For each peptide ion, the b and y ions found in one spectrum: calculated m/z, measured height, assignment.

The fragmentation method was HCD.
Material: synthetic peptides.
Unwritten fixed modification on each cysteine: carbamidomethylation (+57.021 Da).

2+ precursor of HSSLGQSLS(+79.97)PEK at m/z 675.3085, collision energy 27
147.11/340 = y_1
225.10/999 = b_2
312.13/110 = b_3
373.21/649 = y_3
425.21/140 = b_4
610.29/130 = b_6
740.32/150 = y_6
810.41/90 = b_8
925.40/200 = y_8
1038.49/150 = y_9
1125.52/589 = y_10
1212.55/330 = y_11

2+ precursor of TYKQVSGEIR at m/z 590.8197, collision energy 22
265.12/100 = b_2
288.20/200 = y_2
393.21/200 = b_3
458.76/999 = y_8^2+
521.27/200 = b_4
540.30/100 = y_9^2+
561.30/400 = y_5
620.34/200 = b_5
660.37/300 = y_6
788.43/599 = y_7
916.52/200 = y_8

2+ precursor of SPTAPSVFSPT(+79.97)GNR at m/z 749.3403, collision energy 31
175.12/190 = y_1
185.09/390 = b_2
286.14/549 = b_3
346.18/440 = y_3
357.18/599 = b_4
571.26/140 = y_10^2+
624.25/90 = y_5
711.28/160 = y_6
858.35/340 = y_7
957.42/130 = y_8
1141.50/999 = y_10
1313.59/120 = y_12

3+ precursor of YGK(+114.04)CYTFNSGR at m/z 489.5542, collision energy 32
175.12/100 = y_1
221.09/60 = b_2
232.14/70 = y_2
290.65/30 = y_5^2+
312.13/10 = b_4^2+
319.17/340 = y_3
393.67/10 = b_5^2+
433.22/999 = y_4
444.19/90 = b_6^2+
463.23/100 = b_3
580.28/969 = y_5
623.26/100 = b_4
623.79/10 = y_9^2+
681.33/350 = y_6
786.32/40 = b_5
844.39/90 = y_7
887.37/40 = b_6
1004.43/100 = y_8

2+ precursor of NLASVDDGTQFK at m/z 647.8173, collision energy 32
147.11/40 = y_1
228.13/999 = b_2
294.18/120 = y_2
299.17/420 = b_3
386.20/50 = b_4
422.24/130 = y_3
523.29/60 = y_4
580.31/340 = y_5
695.34/220 = y_6
810.36/420 = y_7
909.43/200 = y_8
996.46/599 = y_9
1067.50/729 = y_10

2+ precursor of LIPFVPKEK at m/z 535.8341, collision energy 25
227.18/70 = b_2
422.75/999 = y_7^2+
501.30/50 = y_4
600.37/30 = y_5
747.44/10 = y_6
844.49/220 = y_7

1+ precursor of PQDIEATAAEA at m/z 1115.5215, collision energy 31
226.12/270 = b_2
341.15/999 = b_3
454.23/380 = b_4
583.27/360 = b_5
654.31/190 = b_6
755.36/60 = b_7
826.39/60 = b_8
897.43/40 = b_9
1026.47/20 = b_10

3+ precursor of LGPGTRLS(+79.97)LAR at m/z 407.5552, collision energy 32
171.11/505 = b_2
175.12/999 = y_1
246.16/193 = y_2
268.17/709 = b_3
359.24/398 = y_3
448.74/161 = y_7^2+
525.78/236 = y_9^2+
554.29/355 = y_10^2+

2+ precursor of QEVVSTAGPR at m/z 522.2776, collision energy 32
175.12/45 = y_1
258.11/193 = b_2
272.17/23 = y_2
329.19/125 = y_3
357.18/91 = b_3
400.23/148 = y_4
501.28/227 = y_5
588.31/999 = y_6
687.38/647 = y_7
786.45/545 = y_8
915.49/68 = y_9

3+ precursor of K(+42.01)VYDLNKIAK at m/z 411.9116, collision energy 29
147.11/400 = y_1
218.15/450 = y_2
230.17/50 = y_4^2+
270.18/639 = b_2
287.19/80 = y_5^2+
331.23/360 = y_3
343.73/330 = y_6^2+
401.25/210 = y_7^2+
433.24/160 = b_3
459.33/280 = y_4
482.78/999 = y_8^2+
532.31/330 = y_9^2+
548.27/509 = b_4
573.37/380 = y_5
661.36/70 = b_5
686.46/370 = y_6
775.40/40 = b_6
801.48/619 = y_7
903.49/20 = b_7
964.55/170 = y_8

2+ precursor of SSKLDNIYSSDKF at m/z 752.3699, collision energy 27
166.09/80 = y_1
175.07/80 = b_2
294.18/519 = y_2
303.17/330 = b_3
409.21/170 = y_3
416.25/589 = b_4
496.24/250 = y_4
531.28/480 = b_5
583.27/739 = y_5
645.32/160 = b_6
665.34/999 = y_11^2+
669.83/240 = b_12^2+
708.85/270 = y_12^2+
746.34/839 = y_6
758.40/549 = b_7
859.42/180 = y_7
921.47/390 = b_8
973.46/420 = y_8
1008.50/180 = b_9
1088.49/869 = y_9
1095.53/90 = b_10
1201.57/889 = y_10
1210.56/579 = b_11
1329.67/60 = y_11
1338.65/40 = b_12

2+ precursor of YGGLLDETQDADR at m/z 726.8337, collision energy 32
175.12/150 = y_1
221.09/170 = b_2
278.11/649 = b_3
290.15/30 = y_2
361.18/130 = y_3
391.20/150 = b_4
476.21/90 = y_4
504.28/20 = b_5
604.27/100 = y_5
705.32/300 = y_6
834.36/340 = y_7
949.39/999 = y_8
1062.47/769 = y_9
1175.55/50 = y_10
1232.58/60 = y_11
1289.60/120 = y_12

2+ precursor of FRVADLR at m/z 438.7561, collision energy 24
175.12/30 = y_1
288.20/999 = y_2
304.18/10 = b_2
573.34/20 = y_5
589.31/579 = b_5
702.39/10 = b_6